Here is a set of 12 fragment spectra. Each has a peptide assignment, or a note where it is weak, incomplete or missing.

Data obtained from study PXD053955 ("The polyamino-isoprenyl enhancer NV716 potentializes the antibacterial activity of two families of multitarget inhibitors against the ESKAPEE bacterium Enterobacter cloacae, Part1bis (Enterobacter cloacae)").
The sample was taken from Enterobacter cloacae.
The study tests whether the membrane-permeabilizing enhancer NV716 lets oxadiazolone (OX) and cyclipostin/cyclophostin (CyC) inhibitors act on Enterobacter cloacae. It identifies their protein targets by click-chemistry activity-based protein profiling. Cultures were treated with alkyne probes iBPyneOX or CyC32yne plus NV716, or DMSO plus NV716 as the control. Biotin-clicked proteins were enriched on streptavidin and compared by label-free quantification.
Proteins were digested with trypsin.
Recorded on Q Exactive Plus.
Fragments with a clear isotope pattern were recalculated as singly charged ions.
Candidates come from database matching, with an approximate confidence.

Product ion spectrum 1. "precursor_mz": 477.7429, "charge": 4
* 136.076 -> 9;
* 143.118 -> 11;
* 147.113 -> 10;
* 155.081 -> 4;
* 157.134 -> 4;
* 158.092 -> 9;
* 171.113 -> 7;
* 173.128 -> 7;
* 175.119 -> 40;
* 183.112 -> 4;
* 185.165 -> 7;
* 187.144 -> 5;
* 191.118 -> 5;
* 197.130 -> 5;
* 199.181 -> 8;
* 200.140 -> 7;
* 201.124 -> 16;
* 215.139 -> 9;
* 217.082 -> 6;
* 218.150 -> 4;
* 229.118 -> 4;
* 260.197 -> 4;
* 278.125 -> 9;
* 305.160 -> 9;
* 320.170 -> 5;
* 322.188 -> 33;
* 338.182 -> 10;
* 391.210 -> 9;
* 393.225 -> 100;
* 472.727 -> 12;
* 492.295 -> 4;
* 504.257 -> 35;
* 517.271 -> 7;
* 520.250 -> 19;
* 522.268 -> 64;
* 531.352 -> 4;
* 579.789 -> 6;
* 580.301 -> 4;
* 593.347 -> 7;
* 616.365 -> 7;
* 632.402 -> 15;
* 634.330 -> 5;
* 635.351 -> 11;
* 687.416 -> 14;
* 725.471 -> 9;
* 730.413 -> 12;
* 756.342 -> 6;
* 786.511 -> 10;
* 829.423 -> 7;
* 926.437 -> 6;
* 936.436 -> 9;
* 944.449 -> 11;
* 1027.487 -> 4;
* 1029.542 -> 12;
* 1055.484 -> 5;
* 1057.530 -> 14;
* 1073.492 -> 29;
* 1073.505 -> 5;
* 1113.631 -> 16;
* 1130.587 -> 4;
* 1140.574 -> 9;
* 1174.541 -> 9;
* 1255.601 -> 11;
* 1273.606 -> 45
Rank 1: VTHFDKTDITDLEAFR
ID confidence: very strong
Matched peaks: 158.092 -> y1-NH3+, 173.128 -> a2+, 175.119 -> y1+, 183.112 -> b2-H2O+, 187.144 -> internal IT-CO, 197.130 -> internal IT-H2O, 201.124 -> b2+, 215.139 -> internal IT, 217.082 -> internal TD, 229.118 -> internal DI, 305.160 -> y2-NH3+, 320.170 -> b3-H2O+, 322.188 -> y2+, 338.182 -> b3+, 393.225 -> y3+, 472.727 -> b8++, 504.257 -> y4-H2O+, 522.268 -> y4+, 579.789 -> b10++, 580.301 -> b10++ M+1, 635.351 -> y5+, 829.423 -> b7+, 926.437 -> b8-H2O+, 944.449 -> b8+, 1029.542 -> a9+, 1057.530 -> b9+, 1140.574 -> b10-H2O+, 1255.601 -> b11-H2O+, 1273.606 -> b11+

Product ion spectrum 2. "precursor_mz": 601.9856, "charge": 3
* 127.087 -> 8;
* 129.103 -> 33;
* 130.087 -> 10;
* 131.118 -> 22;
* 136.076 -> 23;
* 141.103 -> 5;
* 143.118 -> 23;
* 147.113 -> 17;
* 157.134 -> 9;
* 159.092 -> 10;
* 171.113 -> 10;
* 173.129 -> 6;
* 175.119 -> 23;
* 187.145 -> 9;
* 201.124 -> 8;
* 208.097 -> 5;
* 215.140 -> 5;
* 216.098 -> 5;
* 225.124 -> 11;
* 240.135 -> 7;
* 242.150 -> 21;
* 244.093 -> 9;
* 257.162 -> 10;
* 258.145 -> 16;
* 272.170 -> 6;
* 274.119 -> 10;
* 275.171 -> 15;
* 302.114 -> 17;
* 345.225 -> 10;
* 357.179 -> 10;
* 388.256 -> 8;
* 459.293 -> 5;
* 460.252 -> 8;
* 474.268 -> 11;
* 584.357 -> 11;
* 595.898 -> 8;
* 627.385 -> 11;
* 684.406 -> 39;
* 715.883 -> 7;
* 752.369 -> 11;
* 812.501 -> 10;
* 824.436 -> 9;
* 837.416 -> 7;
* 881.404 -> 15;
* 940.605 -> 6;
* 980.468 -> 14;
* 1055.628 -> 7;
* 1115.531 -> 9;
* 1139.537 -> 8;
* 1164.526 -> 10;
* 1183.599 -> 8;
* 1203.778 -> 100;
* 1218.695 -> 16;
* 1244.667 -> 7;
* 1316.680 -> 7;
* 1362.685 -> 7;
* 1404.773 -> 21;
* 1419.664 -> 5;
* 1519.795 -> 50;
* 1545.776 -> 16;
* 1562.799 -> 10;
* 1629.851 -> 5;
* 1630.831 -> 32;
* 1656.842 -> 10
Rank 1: no peptide assigned

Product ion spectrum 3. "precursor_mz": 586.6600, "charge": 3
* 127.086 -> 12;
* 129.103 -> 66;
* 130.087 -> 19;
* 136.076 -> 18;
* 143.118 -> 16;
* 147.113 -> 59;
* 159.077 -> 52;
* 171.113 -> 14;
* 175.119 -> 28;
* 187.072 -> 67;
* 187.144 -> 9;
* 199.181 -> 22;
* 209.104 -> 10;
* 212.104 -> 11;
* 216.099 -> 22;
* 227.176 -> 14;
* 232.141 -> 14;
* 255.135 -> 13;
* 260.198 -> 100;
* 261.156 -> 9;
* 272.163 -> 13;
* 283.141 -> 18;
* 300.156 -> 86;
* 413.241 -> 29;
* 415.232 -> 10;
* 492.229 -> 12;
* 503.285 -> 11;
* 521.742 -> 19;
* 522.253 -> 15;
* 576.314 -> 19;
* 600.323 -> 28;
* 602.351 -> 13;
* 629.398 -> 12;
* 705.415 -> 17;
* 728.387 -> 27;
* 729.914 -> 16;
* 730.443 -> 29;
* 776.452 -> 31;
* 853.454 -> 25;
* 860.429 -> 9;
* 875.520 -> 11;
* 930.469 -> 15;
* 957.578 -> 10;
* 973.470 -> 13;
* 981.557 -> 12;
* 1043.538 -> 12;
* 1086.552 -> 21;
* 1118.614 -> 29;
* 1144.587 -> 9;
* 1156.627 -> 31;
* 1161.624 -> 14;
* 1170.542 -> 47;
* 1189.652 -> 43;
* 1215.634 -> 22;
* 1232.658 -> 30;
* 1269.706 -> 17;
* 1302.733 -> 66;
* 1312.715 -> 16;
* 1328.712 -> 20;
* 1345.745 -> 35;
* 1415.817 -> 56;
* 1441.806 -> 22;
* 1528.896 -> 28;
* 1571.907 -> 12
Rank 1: DALLIAHK(+43.01)NHVQDIK
ID confidence: very weak
Matched peaks: 129.103 -> y1-H2O+, 130.087 -> y1-NH3+, 147.113 -> y1+, 159.077 -> a2+, 187.072 -> b2+, 199.181 -> internal LL-CO, 209.104 -> internal AH, 227.176 -> internal LL, 260.198 -> y2+, 272.163 -> a3+, 300.156 -> b3+, 413.241 -> b4+, 503.285 -> y4+, 602.351 -> y5+, 729.914 -> y12++, 853.454 -> y7+, 1144.587 -> y9-NH3+, 1156.627 -> b10+, 1161.624 -> y9+, 1215.634 -> y10-NH3+, 1232.658 -> y10+, 1328.712 -> y11-NH3+, 1345.745 -> y11+, 1441.806 -> y12-NH3+, 1571.907 -> y13+

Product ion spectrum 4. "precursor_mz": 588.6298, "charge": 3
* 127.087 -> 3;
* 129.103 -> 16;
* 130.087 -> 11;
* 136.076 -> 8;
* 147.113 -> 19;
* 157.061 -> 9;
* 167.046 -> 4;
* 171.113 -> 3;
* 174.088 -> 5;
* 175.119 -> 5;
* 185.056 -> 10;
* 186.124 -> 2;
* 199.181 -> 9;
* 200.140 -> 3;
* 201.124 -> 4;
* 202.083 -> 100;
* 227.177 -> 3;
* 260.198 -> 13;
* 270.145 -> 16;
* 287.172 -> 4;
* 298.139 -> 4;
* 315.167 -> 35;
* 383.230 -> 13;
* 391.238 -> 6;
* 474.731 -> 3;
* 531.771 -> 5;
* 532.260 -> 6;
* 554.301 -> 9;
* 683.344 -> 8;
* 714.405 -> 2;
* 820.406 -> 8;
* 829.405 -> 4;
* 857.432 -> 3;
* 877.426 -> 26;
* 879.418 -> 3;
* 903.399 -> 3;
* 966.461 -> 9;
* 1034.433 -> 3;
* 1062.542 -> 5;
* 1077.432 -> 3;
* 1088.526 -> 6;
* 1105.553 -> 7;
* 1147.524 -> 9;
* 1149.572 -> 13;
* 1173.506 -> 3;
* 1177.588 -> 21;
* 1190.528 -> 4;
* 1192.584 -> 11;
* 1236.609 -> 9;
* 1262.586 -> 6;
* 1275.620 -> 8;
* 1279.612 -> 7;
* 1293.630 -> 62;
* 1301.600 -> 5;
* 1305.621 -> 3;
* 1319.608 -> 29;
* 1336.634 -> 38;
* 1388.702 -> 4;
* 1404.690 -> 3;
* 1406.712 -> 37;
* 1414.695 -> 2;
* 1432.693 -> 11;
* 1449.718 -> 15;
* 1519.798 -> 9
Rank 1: unassigned

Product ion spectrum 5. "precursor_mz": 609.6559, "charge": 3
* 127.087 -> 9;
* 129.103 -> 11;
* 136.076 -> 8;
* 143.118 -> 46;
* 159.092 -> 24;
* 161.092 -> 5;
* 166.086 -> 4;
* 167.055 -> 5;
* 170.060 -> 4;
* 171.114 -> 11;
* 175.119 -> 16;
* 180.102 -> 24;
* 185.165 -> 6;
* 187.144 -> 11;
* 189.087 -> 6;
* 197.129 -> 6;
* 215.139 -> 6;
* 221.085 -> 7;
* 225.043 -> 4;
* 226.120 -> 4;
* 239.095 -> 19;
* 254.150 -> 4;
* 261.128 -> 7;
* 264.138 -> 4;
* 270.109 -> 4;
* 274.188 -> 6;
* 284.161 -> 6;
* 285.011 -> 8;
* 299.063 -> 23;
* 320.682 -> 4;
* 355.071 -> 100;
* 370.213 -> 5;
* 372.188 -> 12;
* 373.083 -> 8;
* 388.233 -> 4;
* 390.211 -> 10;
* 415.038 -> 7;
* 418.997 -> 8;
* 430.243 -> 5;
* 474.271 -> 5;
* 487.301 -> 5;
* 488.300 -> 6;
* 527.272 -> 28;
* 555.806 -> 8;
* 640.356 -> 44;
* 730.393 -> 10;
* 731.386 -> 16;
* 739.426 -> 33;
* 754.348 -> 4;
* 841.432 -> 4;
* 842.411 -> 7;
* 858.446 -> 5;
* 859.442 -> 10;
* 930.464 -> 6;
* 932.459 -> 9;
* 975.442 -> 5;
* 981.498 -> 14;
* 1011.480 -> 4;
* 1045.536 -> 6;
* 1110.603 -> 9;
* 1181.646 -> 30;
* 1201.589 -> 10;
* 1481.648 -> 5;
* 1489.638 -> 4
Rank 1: LM(+15.99)DK(+43.01)VASGNIVLHTNR
ID confidence: moderate
Other candidates: (+43.01)-LM(+15.99)DKVASGNIVLHTNR (very weak)
Positional isomers that this scan does not fully resolve.
Matched peaks (best match): 175.119 -> y1+, 197.129 -> b2-CH4SO+, 261.128 -> b2+, 264.138 -> y4++, 320.682 -> y5++, 370.213 -> y6++, 372.188 -> internal SGNI, 390.211 -> y3+, 527.272 -> y4+, 555.806 -> y10++, 640.356 -> y5+, 739.426 -> y6+, 1110.603 -> y10+, 1181.646 -> y11+

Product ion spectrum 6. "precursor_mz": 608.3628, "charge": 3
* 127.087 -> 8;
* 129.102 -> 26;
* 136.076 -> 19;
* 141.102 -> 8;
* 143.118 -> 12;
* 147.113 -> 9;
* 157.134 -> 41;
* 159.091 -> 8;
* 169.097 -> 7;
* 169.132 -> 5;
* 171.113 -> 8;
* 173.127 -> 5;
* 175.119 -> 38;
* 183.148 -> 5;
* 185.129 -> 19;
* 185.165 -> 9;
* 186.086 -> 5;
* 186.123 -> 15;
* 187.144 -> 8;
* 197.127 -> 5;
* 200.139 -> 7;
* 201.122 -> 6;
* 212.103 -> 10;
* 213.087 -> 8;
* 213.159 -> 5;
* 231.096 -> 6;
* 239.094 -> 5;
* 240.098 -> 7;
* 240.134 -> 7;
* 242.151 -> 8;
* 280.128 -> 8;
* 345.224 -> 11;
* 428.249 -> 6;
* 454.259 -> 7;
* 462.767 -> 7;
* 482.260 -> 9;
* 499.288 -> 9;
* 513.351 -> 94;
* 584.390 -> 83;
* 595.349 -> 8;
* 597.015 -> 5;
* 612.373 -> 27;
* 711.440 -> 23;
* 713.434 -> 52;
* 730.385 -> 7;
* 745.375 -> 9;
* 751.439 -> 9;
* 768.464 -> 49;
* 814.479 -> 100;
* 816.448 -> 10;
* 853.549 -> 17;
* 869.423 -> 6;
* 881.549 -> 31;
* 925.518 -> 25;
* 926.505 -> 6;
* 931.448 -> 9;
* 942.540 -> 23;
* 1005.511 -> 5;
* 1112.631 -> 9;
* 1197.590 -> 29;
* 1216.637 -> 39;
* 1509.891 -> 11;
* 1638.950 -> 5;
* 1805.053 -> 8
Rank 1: (+57.02)-ALEKIVGLQTEAPLKR
ID confidence: very weak
Other candidates: ALEK(+57.02)IVGLQTEAPLKR (very weak); ALE(+57.02)KIVGLQTEAPLKR (very weak)
Positional isomers that this scan does not fully resolve.
Matched peaks (best match): 141.102 -> internal AP-CO, 143.118 -> internal GL-CO, 169.097 -> internal AP, 171.113 -> internal GL, 175.119 -> y1+, 185.165 -> internal IV-CO, 200.139 -> y3-NH3++, 213.087 -> internal TE-H2O, 213.159 -> internal IV, 231.096 -> internal TE, 242.151 -> b2+, 462.767 -> y8-H2O++, 482.260 -> b4-NH3+, 499.288 -> b4+, 513.351 -> y4+, 584.390 -> y5+, 595.349 -> b5-NH3+, 612.373 -> b5+, 711.440 -> b6+, 713.434 -> y6+, 751.439 -> b7-NH3+, 768.464 -> b7+, 814.479 -> y7+, 853.549 -> a8+, 881.549 -> b8+, 925.518 -> y8-NH3+, 942.540 -> y8+

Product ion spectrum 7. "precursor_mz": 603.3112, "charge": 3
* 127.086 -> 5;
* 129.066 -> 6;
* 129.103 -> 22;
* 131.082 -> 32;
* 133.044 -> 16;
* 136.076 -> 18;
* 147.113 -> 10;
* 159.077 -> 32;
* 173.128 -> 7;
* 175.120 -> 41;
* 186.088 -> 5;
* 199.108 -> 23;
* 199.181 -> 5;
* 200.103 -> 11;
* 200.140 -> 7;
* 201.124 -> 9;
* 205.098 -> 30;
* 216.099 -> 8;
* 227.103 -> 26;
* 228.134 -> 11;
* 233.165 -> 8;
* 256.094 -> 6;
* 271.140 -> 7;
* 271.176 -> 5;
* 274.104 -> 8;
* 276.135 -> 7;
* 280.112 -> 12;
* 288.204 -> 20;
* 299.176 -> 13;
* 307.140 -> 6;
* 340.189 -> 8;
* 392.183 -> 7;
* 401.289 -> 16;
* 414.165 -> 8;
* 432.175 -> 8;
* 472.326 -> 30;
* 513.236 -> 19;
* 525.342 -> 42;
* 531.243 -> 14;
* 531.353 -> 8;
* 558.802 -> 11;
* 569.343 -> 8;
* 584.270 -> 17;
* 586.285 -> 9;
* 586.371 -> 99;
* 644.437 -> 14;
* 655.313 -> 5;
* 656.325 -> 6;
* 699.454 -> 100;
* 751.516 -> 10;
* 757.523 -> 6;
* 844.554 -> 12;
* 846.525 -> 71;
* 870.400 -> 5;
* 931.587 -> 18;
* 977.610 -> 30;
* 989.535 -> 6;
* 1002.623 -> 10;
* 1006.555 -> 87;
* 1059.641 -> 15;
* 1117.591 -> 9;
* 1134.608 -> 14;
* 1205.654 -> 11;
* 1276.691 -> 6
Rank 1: SAGTDVAAQC(+57.02)FLNALLR isolated at M+1
ID confidence: very strong
Matched peaks: 129.066 -> internal AG, 131.082 -> a2+, 133.044 -> Imm-C(cam), 159.077 -> b2+, 175.120 -> y1+, 186.088 -> internal NA, 200.103 -> internal AQ, 200.140 -> internal LN-CO, 216.099 -> b3+, 228.134 -> internal LN, 256.094 -> internal GTD-H2O, 271.140 -> internal AAQ, 271.176 -> y2-NH3+, 274.104 -> internal GTD, 288.204 -> y2+, 299.176 -> internal LNA, 401.289 -> y3+, 414.165 -> b5-H2O+, 432.175 -> b5+, 472.326 -> y4+, 513.236 -> b6-H2O+, 531.243 -> b6+, 569.343 -> y5-NH3+, 584.270 -> b7-H2O+, 586.371 -> y5+, 655.313 -> b8-H2O+, 656.325 -> b8-H2O+ M+1, 699.454 -> y6+, 846.525 -> y7+, 989.535 -> y8-NH3+, 1006.555 -> y8+, 1117.591 -> y9-NH3+, 1134.608 -> y9+, 1205.654 -> y10+, 1276.691 -> y11+

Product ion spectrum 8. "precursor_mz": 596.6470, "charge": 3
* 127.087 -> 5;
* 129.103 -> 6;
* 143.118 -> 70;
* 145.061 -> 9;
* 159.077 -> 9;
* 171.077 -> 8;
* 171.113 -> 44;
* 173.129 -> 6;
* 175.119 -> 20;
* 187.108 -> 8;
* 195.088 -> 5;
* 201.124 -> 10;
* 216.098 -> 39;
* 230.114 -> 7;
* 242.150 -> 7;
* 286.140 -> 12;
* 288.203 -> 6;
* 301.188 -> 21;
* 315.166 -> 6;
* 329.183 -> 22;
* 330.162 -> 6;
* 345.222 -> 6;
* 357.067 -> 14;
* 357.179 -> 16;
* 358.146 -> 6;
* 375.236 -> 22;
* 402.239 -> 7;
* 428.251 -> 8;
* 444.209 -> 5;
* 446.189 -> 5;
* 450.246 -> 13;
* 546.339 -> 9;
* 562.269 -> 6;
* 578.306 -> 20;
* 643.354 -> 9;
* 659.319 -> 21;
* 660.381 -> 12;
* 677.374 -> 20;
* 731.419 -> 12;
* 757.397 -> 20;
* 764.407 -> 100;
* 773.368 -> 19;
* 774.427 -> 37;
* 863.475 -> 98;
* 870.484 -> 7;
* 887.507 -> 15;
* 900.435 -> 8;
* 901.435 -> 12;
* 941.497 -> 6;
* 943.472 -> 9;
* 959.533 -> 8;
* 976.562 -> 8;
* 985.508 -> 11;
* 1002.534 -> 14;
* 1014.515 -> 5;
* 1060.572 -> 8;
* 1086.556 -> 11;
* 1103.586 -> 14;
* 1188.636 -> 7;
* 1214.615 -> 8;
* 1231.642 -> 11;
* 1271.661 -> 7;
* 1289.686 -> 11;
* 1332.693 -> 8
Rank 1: AVADVTGATDLNNK(+43.01)SLR
ID confidence: strong
Matched peaks: 143.118 -> a2+, 171.113 -> b2+, 175.119 -> y1+, 230.114 -> internal TGA, 242.150 -> b3+, 286.140 -> internal VAD, 288.203 -> y2+, 329.183 -> a4+, 330.162 -> internal TDL, 357.179 -> b4+, 375.236 -> y3+, 444.209 -> internal TDLN, 546.339 -> y4+, 643.354 -> y5-NH3+, 660.381 -> y5+, 757.397 -> y6-NH3+, 774.427 -> y6+, 870.484 -> y7-NH3+, 887.507 -> y7+, 901.435 -> b10+, 985.508 -> y8-NH3+, 1002.534 -> y8+, 1014.515 -> b11+, 1086.556 -> y9-NH3+, 1103.586 -> y9+, 1214.615 -> y11-NH3+, 1231.642 -> y11+, 1332.693 -> y12+

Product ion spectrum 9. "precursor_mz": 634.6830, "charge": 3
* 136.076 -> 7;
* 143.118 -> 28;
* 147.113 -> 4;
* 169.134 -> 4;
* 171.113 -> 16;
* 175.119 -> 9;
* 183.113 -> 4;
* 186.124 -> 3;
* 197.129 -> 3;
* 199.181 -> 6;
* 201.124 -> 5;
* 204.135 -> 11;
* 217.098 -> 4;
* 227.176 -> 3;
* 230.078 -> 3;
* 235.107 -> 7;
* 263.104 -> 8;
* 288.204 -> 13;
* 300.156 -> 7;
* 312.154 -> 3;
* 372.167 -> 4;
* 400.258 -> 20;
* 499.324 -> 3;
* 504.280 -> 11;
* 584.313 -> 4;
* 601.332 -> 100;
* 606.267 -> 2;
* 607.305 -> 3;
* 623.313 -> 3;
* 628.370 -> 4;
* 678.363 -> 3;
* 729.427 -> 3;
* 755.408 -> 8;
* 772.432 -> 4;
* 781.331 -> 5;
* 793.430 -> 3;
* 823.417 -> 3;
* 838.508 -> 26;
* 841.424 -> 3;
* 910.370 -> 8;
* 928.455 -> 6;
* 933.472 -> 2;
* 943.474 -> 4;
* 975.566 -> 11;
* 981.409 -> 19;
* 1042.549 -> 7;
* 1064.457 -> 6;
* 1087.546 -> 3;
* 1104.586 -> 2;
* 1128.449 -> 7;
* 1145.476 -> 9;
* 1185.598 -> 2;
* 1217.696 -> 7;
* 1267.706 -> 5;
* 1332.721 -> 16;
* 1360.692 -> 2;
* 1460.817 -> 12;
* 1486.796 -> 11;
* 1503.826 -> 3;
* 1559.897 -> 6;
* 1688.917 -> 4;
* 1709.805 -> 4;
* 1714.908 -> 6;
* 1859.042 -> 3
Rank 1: GLEVK(+43.01)DLEHPIEVPVGK
ID confidence: strong
Matched peaks: 143.118 -> a2+, 147.113 -> y1+, 171.113 -> b2+, 186.124 -> y2-H2O+, 204.135 -> y2+, 300.156 -> b3+, 400.258 -> y4+, 499.324 -> y5+, 628.370 -> y6+, 793.430 -> y14-NH3++, 838.508 -> y8+, 975.566 -> y9+, 1217.696 -> y11+, 1332.721 -> y12+, 1486.796 -> y13-NH3+, 1503.826 -> y13+, 1714.908 -> y15-NH3+

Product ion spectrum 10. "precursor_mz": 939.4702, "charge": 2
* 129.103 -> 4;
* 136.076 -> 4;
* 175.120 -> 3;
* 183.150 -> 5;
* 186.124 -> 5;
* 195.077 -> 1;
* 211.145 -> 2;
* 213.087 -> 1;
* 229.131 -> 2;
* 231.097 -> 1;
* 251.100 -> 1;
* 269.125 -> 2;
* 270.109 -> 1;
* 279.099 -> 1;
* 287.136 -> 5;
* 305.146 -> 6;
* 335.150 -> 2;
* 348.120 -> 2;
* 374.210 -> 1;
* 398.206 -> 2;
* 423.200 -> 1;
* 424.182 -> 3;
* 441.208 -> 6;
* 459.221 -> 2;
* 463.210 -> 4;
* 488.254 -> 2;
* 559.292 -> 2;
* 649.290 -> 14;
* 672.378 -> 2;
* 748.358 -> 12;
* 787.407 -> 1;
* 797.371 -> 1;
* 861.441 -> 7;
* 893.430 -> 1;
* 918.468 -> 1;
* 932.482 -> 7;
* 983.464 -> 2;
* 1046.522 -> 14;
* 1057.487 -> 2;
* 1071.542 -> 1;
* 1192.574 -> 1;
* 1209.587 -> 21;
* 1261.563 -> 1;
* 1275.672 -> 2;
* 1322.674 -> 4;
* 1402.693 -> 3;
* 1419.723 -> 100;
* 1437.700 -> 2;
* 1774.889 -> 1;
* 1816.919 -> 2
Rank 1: ETGK(+43.01)PIYNAIVWQC(+57.02)R
ID confidence: strong
Matched peaks: 136.076 -> Imm-Y, 175.120 -> y1+, 183.150 -> internal PI-CO, 211.145 -> internal PI, 213.087 -> b2-H2O+, 229.131 -> internal GK(+43.01), 231.097 -> b2+, 270.109 -> b3-H2O+, 335.150 -> y2+, 374.210 -> internal PIY, 441.208 -> b4-H2O+, 459.221 -> b4+, 463.210 -> y3+, 488.254 -> internal PIYN, 559.292 -> internal PIYNA, 649.290 -> y4+, 672.378 -> internal PIYNAI, 748.358 -> y5+, 787.407 -> y12-NH3++, 861.441 -> y6+, 932.482 -> y7+, 1046.522 -> y8+, 1209.587 -> y9+, 1322.674 -> y10+, 1402.693 -> y11-NH3+, 1419.723 -> y11+

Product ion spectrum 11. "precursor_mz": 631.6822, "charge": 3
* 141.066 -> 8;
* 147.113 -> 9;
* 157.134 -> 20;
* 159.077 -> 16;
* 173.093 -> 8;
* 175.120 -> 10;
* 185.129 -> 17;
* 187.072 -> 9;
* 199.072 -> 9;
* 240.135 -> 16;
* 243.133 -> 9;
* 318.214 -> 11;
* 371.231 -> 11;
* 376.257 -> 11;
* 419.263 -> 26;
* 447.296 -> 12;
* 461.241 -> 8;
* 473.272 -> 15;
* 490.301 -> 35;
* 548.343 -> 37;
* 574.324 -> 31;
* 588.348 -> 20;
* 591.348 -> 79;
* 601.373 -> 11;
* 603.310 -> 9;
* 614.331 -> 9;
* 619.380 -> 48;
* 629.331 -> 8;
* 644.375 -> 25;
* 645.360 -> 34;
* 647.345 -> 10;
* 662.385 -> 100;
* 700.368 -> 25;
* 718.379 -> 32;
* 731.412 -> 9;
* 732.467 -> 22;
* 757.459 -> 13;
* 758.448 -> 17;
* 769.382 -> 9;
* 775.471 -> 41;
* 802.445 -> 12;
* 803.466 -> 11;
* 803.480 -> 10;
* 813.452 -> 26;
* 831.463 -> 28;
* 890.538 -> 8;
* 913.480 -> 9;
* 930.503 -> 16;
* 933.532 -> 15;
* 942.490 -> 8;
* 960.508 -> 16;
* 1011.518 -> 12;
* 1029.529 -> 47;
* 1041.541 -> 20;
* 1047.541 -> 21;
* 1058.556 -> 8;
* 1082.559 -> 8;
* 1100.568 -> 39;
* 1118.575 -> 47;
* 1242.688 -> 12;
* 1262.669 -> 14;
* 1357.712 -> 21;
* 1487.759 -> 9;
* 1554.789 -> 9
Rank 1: EKIFEALESALATATK(+43.01)K
ID confidence: strong
Matched peaks: 141.066 -> internal SA-H2O, 147.113 -> y1+, 157.134 -> internal AL-CO, 159.077 -> internal SA, 173.093 -> internal AT, 185.129 -> internal AL, 240.135 -> b2-H2O+, 243.133 -> internal LE, 318.214 -> y2+, 371.231 -> b3+, 419.263 -> y3+, 461.241 -> internal IFEA, 473.272 -> y4-NH3+, 490.301 -> y4+, 574.324 -> y5-NH3+, 591.348 -> y5+, 629.331 -> b5-H2O+, 644.375 -> y6-H2O+, 645.360 -> y6-NH3+, 647.345 -> b5+, 662.385 -> y6+, 700.368 -> b6-H2O+, 718.379 -> b6+, 757.459 -> y7-H2O+, 758.448 -> y7-NH3+, 775.471 -> y7+, 803.466 -> a7+, 813.452 -> b7-H2O+, 831.463 -> b7+, 933.532 -> y9+, 942.490 -> b8-H2O+, 960.508 -> b8+, 1029.529 -> b9-H2O+, 1047.541 -> b9+, 1100.568 -> b10-H2O+, 1118.575 -> b10+

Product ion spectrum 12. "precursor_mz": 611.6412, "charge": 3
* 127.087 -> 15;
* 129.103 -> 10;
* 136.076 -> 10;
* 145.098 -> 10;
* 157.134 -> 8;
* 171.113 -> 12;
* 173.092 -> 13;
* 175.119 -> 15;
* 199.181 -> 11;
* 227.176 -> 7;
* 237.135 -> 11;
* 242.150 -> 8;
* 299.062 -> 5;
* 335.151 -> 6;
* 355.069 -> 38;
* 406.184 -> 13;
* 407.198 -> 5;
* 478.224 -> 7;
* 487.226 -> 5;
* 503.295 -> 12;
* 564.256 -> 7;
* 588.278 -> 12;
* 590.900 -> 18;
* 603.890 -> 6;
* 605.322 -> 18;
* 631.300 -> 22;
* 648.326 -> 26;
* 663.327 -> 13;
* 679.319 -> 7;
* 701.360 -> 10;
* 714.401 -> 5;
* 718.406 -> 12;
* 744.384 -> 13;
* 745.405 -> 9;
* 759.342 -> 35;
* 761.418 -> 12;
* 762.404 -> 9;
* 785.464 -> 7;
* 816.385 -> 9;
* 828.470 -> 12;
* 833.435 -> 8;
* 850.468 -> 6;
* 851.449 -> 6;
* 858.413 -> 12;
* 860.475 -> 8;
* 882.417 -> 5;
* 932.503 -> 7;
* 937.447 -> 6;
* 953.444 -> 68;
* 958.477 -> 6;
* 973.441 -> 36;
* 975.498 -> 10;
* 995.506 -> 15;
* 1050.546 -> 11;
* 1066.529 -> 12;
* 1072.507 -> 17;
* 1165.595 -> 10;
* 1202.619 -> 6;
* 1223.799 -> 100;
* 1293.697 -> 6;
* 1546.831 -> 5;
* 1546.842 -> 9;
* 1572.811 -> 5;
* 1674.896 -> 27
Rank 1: VHSTYGNVDVLK(+43.01)AAC(+57.02)R
ID confidence: strong
Matched peaks: 136.076 -> Imm-Y, 175.119 -> y1+, 237.135 -> b2+, 335.151 -> y2+, 406.184 -> y3+, 407.198 -> b4-H2O+, 478.224 -> b9-H2O++, 487.226 -> b9++, 588.278 -> b5+, 631.300 -> y5-NH3+, 648.326 -> y5+, 744.384 -> y6-NH3+, 759.342 -> b7+, 761.418 -> y6+, 858.413 -> b8+, 860.475 -> y7+, 958.477 -> y8-NH3+, 973.441 -> b9+, 975.498 -> y8+, 1072.507 -> b10+